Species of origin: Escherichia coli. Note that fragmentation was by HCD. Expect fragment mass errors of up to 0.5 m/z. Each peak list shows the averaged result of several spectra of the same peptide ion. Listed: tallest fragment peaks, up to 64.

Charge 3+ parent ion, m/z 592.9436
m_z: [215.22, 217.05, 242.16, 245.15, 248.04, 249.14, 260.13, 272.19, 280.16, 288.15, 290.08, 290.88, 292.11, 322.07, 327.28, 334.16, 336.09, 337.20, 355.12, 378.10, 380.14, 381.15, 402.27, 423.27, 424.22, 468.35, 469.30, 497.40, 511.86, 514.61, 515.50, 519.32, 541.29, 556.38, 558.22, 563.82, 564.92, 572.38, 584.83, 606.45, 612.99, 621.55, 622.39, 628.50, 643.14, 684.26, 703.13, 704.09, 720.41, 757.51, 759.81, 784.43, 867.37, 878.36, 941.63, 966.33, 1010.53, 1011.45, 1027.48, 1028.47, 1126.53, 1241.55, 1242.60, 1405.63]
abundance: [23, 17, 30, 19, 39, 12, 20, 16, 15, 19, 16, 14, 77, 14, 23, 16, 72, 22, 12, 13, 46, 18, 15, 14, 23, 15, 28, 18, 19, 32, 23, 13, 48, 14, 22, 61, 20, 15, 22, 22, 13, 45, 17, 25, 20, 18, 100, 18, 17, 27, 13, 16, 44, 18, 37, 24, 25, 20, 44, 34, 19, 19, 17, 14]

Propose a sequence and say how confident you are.
SATIYDVC(cam)FNHFFR, very strong, 99%

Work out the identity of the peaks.
b3-H2O 242.16, b3 260.13, y2 322.07, y3 469.30, y7^2 514.61, y8^2 563.82, y4 606.45, y9^2 621.55, y10^2 703.13, y5 720.41, y11^2 759.81, y6 867.37, y7 1027.48, y7 M+1 1028.47, y8 1126.53, y9 1241.55, y9 M+1 1242.60

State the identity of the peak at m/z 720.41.
m/z 720.41 represents y5, namely the last 5 residues (NHFFR), charge 1+.

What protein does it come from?
Pyruvate dehydrogenase E1 component (aceE, P0AFG8), residues 114 to 127.

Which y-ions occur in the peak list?
y2, y3, y4, y5, y6, y7, y8, y9, y10 and y11.

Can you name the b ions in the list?
b3.